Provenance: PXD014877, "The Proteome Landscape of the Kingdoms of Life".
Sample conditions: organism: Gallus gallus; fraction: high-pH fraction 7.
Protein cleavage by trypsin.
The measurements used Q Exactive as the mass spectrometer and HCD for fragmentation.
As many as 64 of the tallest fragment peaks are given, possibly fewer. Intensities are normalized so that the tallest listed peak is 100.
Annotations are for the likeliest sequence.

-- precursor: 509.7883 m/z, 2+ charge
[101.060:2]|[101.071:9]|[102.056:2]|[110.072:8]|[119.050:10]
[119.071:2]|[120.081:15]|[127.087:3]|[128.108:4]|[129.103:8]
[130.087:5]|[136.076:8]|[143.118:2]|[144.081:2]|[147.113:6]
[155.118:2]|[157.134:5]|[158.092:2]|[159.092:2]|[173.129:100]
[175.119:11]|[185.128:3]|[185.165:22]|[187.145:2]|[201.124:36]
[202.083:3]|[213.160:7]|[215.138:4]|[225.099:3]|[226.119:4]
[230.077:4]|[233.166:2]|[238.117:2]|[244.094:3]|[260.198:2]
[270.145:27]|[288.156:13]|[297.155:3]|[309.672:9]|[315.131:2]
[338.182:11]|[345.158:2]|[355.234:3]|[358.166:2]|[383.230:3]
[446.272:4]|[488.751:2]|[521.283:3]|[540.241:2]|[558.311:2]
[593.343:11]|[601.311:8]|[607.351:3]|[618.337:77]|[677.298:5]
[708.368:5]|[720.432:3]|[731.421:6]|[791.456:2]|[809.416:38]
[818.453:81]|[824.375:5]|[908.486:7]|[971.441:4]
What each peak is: 175.119: y1, 521.283: y4, 618.337: y5, 309.672: y5(2+), 731.421: y6, 818.453: y7, 201.124: b2, 288.156: b3, 158.092: y1-17, 601.311: y5-17, 270.145: b3-18, 383.230: b4-18, 173.129: a2, 226.119: int PQ, 297.155: int PQA, 101.071: immonium Q, 120.081: immonium F
Candidate: TVSIPQAFR (99%)
PTMs: none
Molecular formula: C46H75N13O13
Monoisotopic mass: 1017.5607 Da
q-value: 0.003
Measured neutral mass: 1017.562 Da
Specificity: one end was not made by the enzyme